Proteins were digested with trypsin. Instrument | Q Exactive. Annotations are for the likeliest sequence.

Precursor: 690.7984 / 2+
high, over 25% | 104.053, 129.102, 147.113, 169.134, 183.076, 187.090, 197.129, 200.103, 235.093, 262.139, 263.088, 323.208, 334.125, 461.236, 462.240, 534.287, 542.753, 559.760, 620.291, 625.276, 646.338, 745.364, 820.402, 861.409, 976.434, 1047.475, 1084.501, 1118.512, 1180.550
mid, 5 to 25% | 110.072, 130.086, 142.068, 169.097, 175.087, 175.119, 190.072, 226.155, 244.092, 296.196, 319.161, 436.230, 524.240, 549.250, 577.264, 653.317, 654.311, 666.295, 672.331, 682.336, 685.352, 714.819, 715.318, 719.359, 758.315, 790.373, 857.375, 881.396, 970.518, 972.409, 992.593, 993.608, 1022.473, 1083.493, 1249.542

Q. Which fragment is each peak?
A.
m/z 147.113: y(1)
m/z 262.139: y(2)
m/z 653.317: y(5)
m/z 790.373: y(6)
m/z 861.409: y(7)
m/z 976.434: y(8)
m/z 1047.475: y(9)
m/z 524.240: y(9)^2+
m/z 1118.512: y(10)
m/z 559.760: y(10)^2+
m/z 1249.542: y(11)
m/z 625.276: y(11)^2+
m/z 263.088: b(2)
m/z 334.125: b(3)
m/z 129.102: y(1)-H2O
m/z 130.086: y(1)-NH3
m/z 235.093: a(2)
m/z 104.053: imm M
m/z 110.072: imm H

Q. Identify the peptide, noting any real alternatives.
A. MMAADAHYEVDK - secure

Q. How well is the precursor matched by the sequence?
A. The theoretical value, m/z 690.7998, yields a relative error of -2.0 ppm.

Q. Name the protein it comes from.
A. Elongation factor 4 (lepA, A0ABX6EJT7, Methylocystis rosea), residues 230 to 241.